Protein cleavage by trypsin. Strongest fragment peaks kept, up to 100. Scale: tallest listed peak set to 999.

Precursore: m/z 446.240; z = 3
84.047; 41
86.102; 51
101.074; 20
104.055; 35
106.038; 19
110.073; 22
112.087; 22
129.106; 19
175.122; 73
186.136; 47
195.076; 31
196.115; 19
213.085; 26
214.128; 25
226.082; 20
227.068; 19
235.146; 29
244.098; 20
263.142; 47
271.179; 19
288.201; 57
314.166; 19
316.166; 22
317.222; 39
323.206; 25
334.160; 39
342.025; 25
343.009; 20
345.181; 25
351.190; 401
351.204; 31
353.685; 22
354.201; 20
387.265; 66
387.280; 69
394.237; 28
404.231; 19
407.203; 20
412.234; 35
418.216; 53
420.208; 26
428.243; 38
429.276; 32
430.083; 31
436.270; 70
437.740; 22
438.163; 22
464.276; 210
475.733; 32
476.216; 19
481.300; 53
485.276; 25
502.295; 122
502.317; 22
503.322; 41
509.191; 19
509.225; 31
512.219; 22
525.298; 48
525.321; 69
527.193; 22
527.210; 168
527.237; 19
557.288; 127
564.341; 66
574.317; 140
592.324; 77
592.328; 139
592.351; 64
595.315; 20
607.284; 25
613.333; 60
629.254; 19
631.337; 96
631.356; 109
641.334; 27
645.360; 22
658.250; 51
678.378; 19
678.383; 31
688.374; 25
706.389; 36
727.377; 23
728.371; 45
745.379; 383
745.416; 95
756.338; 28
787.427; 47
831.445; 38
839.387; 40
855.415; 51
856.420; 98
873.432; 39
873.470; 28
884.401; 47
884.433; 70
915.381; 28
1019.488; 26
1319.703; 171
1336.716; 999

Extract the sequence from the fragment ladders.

The precursor ion at m/z 446.240 carries charge 3+, so its neutral mass is 1335.698 Da.

Series: y; read from: C-terminus; start: water plus a proton (19.018):
y1 175.122: +156.104 = R
y2 288.201: +113.079 = L/I
y3 387.265: +99.064 = V
y4 502.295: +115.030 = D
y5 631.337: +129.042 = E
y6 745.379: +114.042 = N
y7 873.432: +128.053 = Q
Going from the last y ion to the whole peptide (MH+): 463.27 = a stretch that the mass alone does not identify

With a proton (1.007) as the starting point, the b ladder from the N-terminus reads:
b1 214.128: +213.121 = R with the terminal +57.02
b2 351.190: +137.062 = H
b3 464.276: +113.086 = L/I
b4 592.328: +128.052 = Q

The match is the peptide (+57.02)-RHIQNEDVLR. Its calculated mass is 1335.701 Da. The ladders do not distinguish L from I.

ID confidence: 0.90
Peaks accounted for:
351.190  b2
745.379  y6
464.276  b3
574.317  b4-18
592.328  b4
502.295  y4
856.420  y7-17
631.337  y5
175.122  y1
436.270  a3
387.265  y3
613.333  y5-18
288.201  y2
418.216  b6^2
855.415  y7-18
186.136  a1
728.371  y6-17
334.160  b2-17
873.432  y7
475.733  b7^2
214.128  b1
485.276  y4-17
345.181  b5-17^2
688.374  b5-18
727.377  y6-18
110.073  imm H
112.087  imm R-17
316.166  y5^2
353.685  b5^2
271.179  y2-17